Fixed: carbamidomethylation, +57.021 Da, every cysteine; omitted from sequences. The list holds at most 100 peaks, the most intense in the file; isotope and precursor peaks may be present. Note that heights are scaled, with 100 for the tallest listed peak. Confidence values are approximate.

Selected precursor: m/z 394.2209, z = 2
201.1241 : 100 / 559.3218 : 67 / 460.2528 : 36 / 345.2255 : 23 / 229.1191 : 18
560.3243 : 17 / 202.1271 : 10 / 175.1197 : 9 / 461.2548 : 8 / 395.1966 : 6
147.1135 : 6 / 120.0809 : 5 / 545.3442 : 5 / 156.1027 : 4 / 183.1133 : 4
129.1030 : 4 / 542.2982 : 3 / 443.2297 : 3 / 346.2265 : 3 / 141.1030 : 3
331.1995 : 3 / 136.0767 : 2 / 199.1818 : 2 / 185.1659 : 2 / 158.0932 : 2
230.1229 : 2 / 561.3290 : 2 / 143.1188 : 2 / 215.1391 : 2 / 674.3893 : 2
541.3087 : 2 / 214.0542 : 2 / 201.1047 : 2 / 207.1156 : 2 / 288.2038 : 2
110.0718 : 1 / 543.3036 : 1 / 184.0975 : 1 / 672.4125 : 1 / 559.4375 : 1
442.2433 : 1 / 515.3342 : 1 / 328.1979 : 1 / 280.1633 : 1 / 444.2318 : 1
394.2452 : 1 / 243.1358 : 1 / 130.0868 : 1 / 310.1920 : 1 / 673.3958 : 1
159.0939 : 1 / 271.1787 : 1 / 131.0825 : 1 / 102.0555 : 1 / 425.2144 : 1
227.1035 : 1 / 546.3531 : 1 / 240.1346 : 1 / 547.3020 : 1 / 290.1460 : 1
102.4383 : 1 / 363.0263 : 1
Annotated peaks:
  158.0932 y(1)-NH3
  175.1197 y(1)
  201.1241 a(2)
  202.1271 a(2) 13C
  229.1191 b(2)
  230.1229 b(2) 13C
  271.1787 y(2)-NH3
  280.1633 y(5)²⁺
  288.2038 y(2)
  328.1979 y(3)-NH3
  345.2255 y(3)
  346.2265 y(3) 13C
  442.2433 y(4)-H2O
  443.2297 y(4)-NH3
  444.2318 y(4)-NH3 13C
  460.2528 y(4)
  461.2548 y(4) 13C
  542.2982 y(5)-NH3
  543.3036 y(5)-NH3 13C
  559.3218 y(5)
  560.3243 y(5) 13C
  561.3290 y(5) 13C2
  672.4125 y(6)
Best match: DIVN(+0.98)GLR 99%
Mods: deamidation on N4 | Molecular formula: C33H58N10O12 | Mass error: +4.7 ppm | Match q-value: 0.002 | Source protein: F-actin-capping protein subunit beta (Capzb, P47757) | Protein positions: 238-244 | Species: Mus musculus | Measured neutral mass: 786.427 Da | Residues whose order the peaks leave open: none

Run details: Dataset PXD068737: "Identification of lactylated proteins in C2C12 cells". The biological material was derived from Mus musculus. Conditions of this sample: strain: C2C12; material: cells; treatment: lactate; dose: 50 mM; extract: anti-lactyl-lysine immunoprecipitation. The digest was prepared with trypsin. Instrument used: Orbitrap Exploris 480. Fragmentation used: HCD.